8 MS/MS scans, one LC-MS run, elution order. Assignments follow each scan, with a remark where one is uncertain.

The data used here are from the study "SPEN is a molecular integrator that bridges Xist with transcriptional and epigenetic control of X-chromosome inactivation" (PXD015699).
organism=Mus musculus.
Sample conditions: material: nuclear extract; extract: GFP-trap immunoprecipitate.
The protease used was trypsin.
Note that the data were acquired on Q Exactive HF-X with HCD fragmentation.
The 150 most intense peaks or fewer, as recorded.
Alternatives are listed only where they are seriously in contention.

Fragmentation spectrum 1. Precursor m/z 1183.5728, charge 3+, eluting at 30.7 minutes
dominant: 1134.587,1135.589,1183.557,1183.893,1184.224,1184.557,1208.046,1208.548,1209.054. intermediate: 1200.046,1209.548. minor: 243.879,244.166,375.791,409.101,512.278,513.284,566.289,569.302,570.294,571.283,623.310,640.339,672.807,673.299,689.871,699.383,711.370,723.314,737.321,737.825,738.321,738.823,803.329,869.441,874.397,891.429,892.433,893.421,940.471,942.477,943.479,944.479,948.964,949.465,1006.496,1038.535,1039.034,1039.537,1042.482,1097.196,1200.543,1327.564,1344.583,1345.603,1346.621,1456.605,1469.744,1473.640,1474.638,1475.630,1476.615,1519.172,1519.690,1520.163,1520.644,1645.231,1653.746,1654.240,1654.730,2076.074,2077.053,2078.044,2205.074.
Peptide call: MEEEQRQRQEEPPPGPQRPDPPASAAAGPGNPK (weak)
Observed mass: 3547.697 Da
Matched peaks: 1134.587: y13+ | 1208.548: b20++ isotope | 1208.046: b20++ | 1209.054: b20++ 2nd isotope | 1135.589: y13+ isotope | 1209.548: b20++ 3rd isotope | 737.321: b11++ | 1038.535: y22++ | 737.825: b11++ isotope | 1039.034: y22++ isotope | 1473.640: b11+ | 1474.638: b11+ isotope | 1039.537: y22++ 2nd isotope | 569.302: y6+ | 2076.074: y22+ | 244.166: y2+ | 1344.583: b10+ | 738.321: b11++ 2nd isotope | 672.807: b10++ | 1475.630: b11+ 2nd isotope | 512.278: y5+ | 640.339: y7+ | 1456.605: b11-NH3+ | 940.471: y11+ | 874.397: b14-NH3++ | 711.370: y8+ | 738.823: b11++ 3rd isotope | 869.441: y10+ | 1327.564: b10-NH3+ | 2205.074: y23+ | 803.329: b6+ | 623.310: y7-NH3+ | 513.284: y5+ isotope

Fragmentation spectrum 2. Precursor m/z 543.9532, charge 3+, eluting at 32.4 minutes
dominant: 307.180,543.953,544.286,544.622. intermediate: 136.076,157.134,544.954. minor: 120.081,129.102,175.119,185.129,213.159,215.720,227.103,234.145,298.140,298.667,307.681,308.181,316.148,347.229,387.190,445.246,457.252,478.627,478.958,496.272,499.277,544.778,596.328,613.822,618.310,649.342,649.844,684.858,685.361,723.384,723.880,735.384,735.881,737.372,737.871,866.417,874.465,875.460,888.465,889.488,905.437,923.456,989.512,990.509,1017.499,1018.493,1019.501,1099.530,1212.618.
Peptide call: (ac)-TTAARPTFEPARGGR (strong)
Precursor error: -0.3 ppm; Bonds covered: 5 of 14; Observed mass: 1628.838 Da; Residues whose order the peaks leave open: T1-A3, R5-F8, P10-G14
Matched peaks: 543.953: p+++ | 544.286: p+++ isotope | 544.622: p+++ 2nd isotope | 307.180: y6++ | 544.954: p+++ 3rd isotope | 1017.499: b9+ | 307.681: y6++ isotope | 227.103: b2-H2O+ | 684.858: y13-NH3++ | 596.328: y6-NH3+ | 298.667: y6-NH3++ | 120.081: Imm-F | 649.342: y12-NH3++ | 175.119: y1+ | 685.361: y13-NH3++ isotope | 649.844: y12-NH3++ isotope | 723.384: b7-H2O+ | 735.384: y14-NH3++ | 735.881: y14-NH3++ isotope | 316.148: b3+ | 298.140: b3-H2O+ | 613.822: y11-NH3++ | 499.277: y5-NH3+ | 888.465: b8+ | 387.190: b4+ | 308.181: y6++ 2nd isotope

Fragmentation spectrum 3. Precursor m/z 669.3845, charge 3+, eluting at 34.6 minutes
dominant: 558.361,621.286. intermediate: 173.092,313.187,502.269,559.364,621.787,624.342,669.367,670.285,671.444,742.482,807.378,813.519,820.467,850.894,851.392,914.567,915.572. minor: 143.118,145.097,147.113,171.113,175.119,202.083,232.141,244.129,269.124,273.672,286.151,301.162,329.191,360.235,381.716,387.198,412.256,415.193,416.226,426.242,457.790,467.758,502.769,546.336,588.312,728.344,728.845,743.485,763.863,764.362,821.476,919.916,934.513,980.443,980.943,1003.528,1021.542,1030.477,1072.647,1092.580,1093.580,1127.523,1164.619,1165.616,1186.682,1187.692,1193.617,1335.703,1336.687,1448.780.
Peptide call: ATPRPTPVNSATAALPSKVK (very strong)
Precursor error: -0.2 ppm; Bonds covered: 12 of 19; Observed mass: 2005.132 Da; Residues whose order the peaks leave open: A1-T2, P3-R4, P5-T6, P7-V8, P16-V19
Matched peaks: 558.361: y5+ | 914.567: y9+ | 742.482: y7+ | 820.467: b8+ | 813.519: y8+ | 173.092: b2+ | 624.342: b6+ | 313.187: int. PSK | 671.444: y6+ | 915.572: y9+ isotope | 559.364: y5+ isotope | 502.269: b10-H2O++ | 145.097: a2+ | 588.312: b12-H2O++ | 934.513: b9+ | 502.769: b10-H2O++ isotope | 821.476: b8+ isotope | 743.485: y7+ isotope | 412.256: int. PSKV | 1092.580: b11+ | 244.129: int. ATA | 467.758: b9++ | 147.113: y1+ | 1021.542: b10+ | 1093.580: b11+ isotope | 202.083: int. NS | 1003.528: b10-H2O+ | 1186.682: y12+ | 457.790: y9++ | 426.242: b4+ | 1187.692: y12+ isotope | 1335.703: b14+ | 1193.617: b12+ | 1448.780: b15+

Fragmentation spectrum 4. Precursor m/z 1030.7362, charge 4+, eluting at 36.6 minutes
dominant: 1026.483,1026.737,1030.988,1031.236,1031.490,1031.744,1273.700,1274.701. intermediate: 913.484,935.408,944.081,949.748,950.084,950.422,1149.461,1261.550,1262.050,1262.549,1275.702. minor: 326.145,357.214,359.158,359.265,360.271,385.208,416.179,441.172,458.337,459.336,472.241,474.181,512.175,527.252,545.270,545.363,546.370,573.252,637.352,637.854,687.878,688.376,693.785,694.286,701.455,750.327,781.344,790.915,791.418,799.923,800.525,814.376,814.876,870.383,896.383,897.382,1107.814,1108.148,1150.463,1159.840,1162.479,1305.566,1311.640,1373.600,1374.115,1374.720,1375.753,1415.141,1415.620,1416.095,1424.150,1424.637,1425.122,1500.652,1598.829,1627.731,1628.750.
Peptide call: AAIESGHDDHESHIKQNAHVDDDSHTPSSSDVGVSVIVK (strong)
Precursor error: -0.2 ppm; Bonds covered: 17 of 38; Observed mass: 4118.916 Da; Residues whose order the peaks leave open: A1-E4, G6-D8, H10-E11, S12-H13, Q16-D23, P27-D31, G33-V34, I37-K39
Matched peaks: 1273.700: y13+ | 1026.737: p-NH3++++ isotope | 1026.483: p-NH3++++ | 1274.701: y13+ isotope | 950.084: b26+++ isotope | 950.422: b26+++ 2nd isotope | 949.748: b26+++ | 1275.702: y13+ 2nd isotope | 1262.050: b23++ isotope | 1261.550: b23++ | 1262.549: b23++ 2nd isotope | 637.352: y13++ | 637.854: y13++ isotope | 896.383: b9+ | 1415.620: b26-NH3++ | 799.923: y16++ | 701.455: y7+ | 693.785: b13++ | 1162.479: b11+ | 870.383: b24+++ | 687.878: y14++ | 814.376: b15++ | 1373.600: b25++ | 897.382: b9+ isotope | 800.525: y8+ | 359.265: y3+ | 750.327: b14++ | 781.344: b8+ | 694.286: b13++ isotope | 545.363: y5+ | 790.915: y16-H2O++ | 791.418: y16-H2O++ isotope | 688.376: y14++ isotope | 814.876: b15++ isotope | 385.208: b4+ | 326.145: int. SHT | 474.181: int. PSSSD | 1627.731: b15+ | 546.370: y5+ isotope | 458.337: y4+ | 357.214: a4+ | 1598.829: y16+ | 360.271: y3+ isotope | 359.158: int. PSSS | 573.252: int. PSSSDV | 472.241: b5+ | 441.172: int. DSHT | 459.336: y4+ isotope

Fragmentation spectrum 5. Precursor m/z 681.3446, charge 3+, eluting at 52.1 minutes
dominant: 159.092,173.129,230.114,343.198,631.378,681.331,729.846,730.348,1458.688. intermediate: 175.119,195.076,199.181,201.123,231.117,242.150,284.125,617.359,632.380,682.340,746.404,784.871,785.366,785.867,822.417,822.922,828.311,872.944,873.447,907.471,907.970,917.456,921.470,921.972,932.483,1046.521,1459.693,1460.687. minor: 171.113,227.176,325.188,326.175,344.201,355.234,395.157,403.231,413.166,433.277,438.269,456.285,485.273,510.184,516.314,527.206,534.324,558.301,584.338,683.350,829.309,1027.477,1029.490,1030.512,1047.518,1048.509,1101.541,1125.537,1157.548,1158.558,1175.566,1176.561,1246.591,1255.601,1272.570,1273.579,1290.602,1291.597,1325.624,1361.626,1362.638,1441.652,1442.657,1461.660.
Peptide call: TQLLQPADENWDPTGTKK (very strong)
Precursor error: +0.2 ppm; Bonds covered: 13 of 17; Observed mass: 2041.012 Da; Residues whose order the peaks leave open: T1-Q2, G15-K18
Matched peaks: 230.114: b2+ | 631.378: y6+ | 729.846: y13++ | 343.198: b3+ | 730.348: y13++ isotope | 159.092: Imm-W | 1458.688: y13+ | 785.366: y14-NH3++ | 632.380: y6+ isotope | 1459.693: y13+ isotope | 746.404: y7+ | 784.871: y14-H2O++ | 785.867: y14-NH3++ isotope | 199.181: int. LL-CO | 242.150: int. QL | 1460.687: y13+ 2nd isotope | 284.125: int. PAD | 1046.521: y9+ | 932.483: y8+ | 231.117: b2+ isotope | 485.273: int. PTGTK | 355.234: int. QLL | 227.176: int. LL | 527.206: int. PADEN | 1047.518: y9+ isotope | 413.166: int. PADE | 1290.602: y11+ | 456.285: b4+ | 1175.566: y10+ | 344.201: b3+ isotope | 433.277: y4+ | 1291.597: y11+ isotope | 584.338: b5+ | 325.188: b3-H2O+ | 1441.652: y13-NH3+ | 1176.561: y10+ isotope | 534.324: y5+ | 516.314: y5-H2O+ | 1361.626: y12+ | 1158.558: y10-H2O+ isotope | 1362.638: y12+ isotope | 1157.548: y10-H2O+ | 438.269: b4-H2O+ | 1029.490: y9-NH3+ | 1273.579: y11-NH3+ | 1442.657: y13-NH3+ isotope

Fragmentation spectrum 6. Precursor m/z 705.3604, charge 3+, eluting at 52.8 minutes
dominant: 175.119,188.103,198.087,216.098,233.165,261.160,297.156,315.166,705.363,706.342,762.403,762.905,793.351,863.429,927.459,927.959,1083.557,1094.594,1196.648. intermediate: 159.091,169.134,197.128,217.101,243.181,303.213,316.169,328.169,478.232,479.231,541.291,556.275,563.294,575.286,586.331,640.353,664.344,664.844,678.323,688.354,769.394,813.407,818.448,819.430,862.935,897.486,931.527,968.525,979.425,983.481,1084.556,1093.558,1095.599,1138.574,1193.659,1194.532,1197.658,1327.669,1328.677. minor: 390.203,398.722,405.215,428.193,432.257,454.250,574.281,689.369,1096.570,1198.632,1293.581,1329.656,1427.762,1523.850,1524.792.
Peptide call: FLESNPVMIDAKEVSAAHR (very strong)
Precursor error: -1.5 ppm; Bonds covered: 14 of 18; Observed mass: 2113.059 Da; Residues whose order the peaks leave open: F1-L2, P6-V7, A16-H18
Matched peaks: 233.165: a2+ | 705.363: p+++ | 762.403: y14++ | 315.166: int. DAK | 1083.557: y10+ | 762.905: y14++ isotope | 927.459: y17++ | 175.119: y1+ | 261.160: b2+ | 1196.648: y11+ | 927.959: y17++ isotope | 863.429: y16++ isotope | 769.394: y7+ | 1084.556: y10+ isotope | 316.169: int. DAK isotope | 1327.669: y12+ | 1197.658: y11+ isotope | 541.291: y5+ | 862.935: y16++ | 968.525: y9+ | 640.353: y6+ | 664.344: y12++ | 897.486: y8+ | 819.430: y15++ | 1328.677: y12+ isotope | 328.169: int. PVM | 664.844: y12++ isotope | 390.203: b3+ | 454.250: y4+

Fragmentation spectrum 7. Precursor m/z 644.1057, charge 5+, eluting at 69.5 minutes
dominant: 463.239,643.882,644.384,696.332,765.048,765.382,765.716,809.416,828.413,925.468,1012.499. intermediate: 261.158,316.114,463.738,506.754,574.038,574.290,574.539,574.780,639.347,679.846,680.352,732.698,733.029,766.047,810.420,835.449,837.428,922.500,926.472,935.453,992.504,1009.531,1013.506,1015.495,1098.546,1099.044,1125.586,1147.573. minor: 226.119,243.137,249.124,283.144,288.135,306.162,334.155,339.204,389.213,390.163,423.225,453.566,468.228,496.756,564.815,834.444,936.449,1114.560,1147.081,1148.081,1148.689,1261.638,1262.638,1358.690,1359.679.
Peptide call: SSGEEFWTPPDFRGQHPFVNFDHLQGGK (strong)
Precursor error: +2.2 ppm; Bonds covered: 10 of 27; Observed mass: 3215.492 Da; Residues whose order the peaks leave open: S1-T8, P10-D11, F12-H16, N20-D22, H23-L24, G26-K28
Matched peaks: 765.382: y20+++ isotope | 765.048: y20+++ | 765.716: y20+++ 2nd isotope | 733.029: y19+++ isotope | 766.047: y20+++ 3rd isotope | 680.352: y12++ isotope | 732.698: y19+++ | 679.846: y12++ | 639.347: y6+ | 1098.546: y19++ | 1099.044: y19++ isotope | 1015.495: y9+ | 1147.573: y20++ isotope | 992.504: y17++ | 261.158: y3+ | 316.114: int. GEE | 1114.560: y10+ | 1148.081: y20++ 2nd isotope | 1147.081: y20++ | 389.213: y4+ | 453.566: y12+++ | 1358.690: y12+ | 243.137: y5-NH3++ | 1261.638: y11+ | 1262.638: y11+ isotope

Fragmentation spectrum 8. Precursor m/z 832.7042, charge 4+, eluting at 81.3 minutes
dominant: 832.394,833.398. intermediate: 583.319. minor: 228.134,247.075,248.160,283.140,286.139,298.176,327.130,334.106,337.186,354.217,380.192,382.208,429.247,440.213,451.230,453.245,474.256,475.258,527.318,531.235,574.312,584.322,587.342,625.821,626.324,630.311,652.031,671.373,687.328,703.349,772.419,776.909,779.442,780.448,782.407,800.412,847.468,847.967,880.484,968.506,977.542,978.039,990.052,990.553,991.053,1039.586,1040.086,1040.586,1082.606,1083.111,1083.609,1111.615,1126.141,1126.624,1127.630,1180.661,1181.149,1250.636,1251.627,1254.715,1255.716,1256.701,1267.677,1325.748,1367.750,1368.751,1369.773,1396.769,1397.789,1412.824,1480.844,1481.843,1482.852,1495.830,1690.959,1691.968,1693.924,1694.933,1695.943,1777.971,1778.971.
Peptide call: (ac)-SGSKEVGIPAPNAVATLPDNIKFVTPVPGPQGK (strong)
Precursor error: +0.1 ppm; Bonds covered: 15 of 32; Observed mass: 3326.788 Da; Residues whose order the peaks leave open: S1-E5, P9-A10, P11-A13, A15-L17, P18-D19, N20-I21, F23-V24, P26-V27, P28-G29, P30-K33
Matched peaks: 583.319: y6+ | 968.506: b10+ | 800.412: b8+ | 990.052: y19++ | 990.553: y19++ isotope | 283.140: int. APN | 847.967: y16++ isotope | 847.468: y16++ | 1126.624: y11+ | 991.053: y19++ 2nd isotope | 880.484: y9+ | 584.322: y6+ isotope | 779.442: y8+ | 1039.586: y20++ | 451.230: int. PAPNA | 625.821: b13++ | 1040.086: y20++ isotope | 782.407: b8-H2O+ | 1693.924: y16+ | 382.208: int. PNAV | 1254.715: y12+ | 1694.933: y16+ isotope | 687.328: b7+ | 1127.630: y11+ isotope | 380.192: int. PAPN | 286.139: int. EVG | 1040.586: y20++ 2nd isotope | 1180.661: y23++ | 630.311: b6+ | 626.324: b13++ isotope | 780.448: y8+ isotope | 772.419: a8+ | 1250.636: b13+ | 1255.716: y12+ isotope | 429.247: y4+ | 440.213: int. LPDN | 327.130: int. PDN | 1481.843: y14+ | 531.235: b5+ | 1695.943: y16+ 2nd isotope | 453.245: int. PNAVA | 228.134: int. NI | 298.176: int. VTP | 1482.852: y14+ isotope